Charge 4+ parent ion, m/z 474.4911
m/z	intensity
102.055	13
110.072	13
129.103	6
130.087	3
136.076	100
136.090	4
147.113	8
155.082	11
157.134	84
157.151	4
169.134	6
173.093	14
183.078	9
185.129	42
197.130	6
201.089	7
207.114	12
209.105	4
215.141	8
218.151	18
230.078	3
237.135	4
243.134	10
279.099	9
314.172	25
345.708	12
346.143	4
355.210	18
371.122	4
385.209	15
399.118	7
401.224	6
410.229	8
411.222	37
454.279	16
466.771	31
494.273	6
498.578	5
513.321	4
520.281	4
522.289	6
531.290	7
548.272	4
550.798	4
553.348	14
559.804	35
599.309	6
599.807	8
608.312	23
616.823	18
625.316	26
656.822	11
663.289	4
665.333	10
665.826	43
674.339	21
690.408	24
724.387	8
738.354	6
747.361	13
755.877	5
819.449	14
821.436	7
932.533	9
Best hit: ALEAYDNGELEHVVHAK
Conf.: 0.99
Formula: C83H127N23O28
Calculated mass: 1893.9221 Da
Precursor mass error: +7.0 ppm
Explained intensity: 80%
Backbone bonds with an ion: 15 of 16
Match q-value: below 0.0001
Protein: Phosphoenolpyruvate synthase (DVU_1833, Q72B07)
Protein positions: 634-650
Species: Nitratidesulfovibrio vulgaris
Order not shown by the fragments: A1-L2
Peak labels:
Imm-E	102.055
Imm-H	110.072
y1-H2O	129.103
y1-NH3	130.087
Imm-Y	136.076
y1	147.113
a2	157.134
EA-CO internal	173.093
EA-H2O internal	183.078
b2	185.129
EA internal	201.089
HA internal	209.105
LE-CO internal	215.141
y2	218.151
DN internal	230.078
HV internal	237.135
LE internal	243.134
YD internal	279.099
b3	314.172
y6^2	345.708
y3	355.210
b4	385.209
y7-H2O^2	401.224
y7^2	410.229
y4	454.279
y8^2	466.771
a5	520.281
y9-H2O^2	522.289
y9^2	531.290
b5	548.272
y10-H2O^2	550.798
y5	553.348
y10^2	559.804
y11-NH3^2	608.312
y11^2	616.823
y12-H2O^2	665.333
y12-NH3^2	665.826
y12^2	674.339
y6	690.408
y13-NH3^2	747.361
y13^2	755.877
y7	819.449
y8	932.533

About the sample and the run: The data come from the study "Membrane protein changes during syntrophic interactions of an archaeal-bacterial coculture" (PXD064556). The study's record names Nitratidesulfovibrio vulgaris str. Hildenborough and Methanococcus maripaludis S2. The sample: material: whole cells; medium: CCMA medium, anaerobic, 37 °C; time: stationary phase. Digestion: trypsin. Spectra were acquired by HCD fragmentation; the instrument was Orbitrap Exploris 480.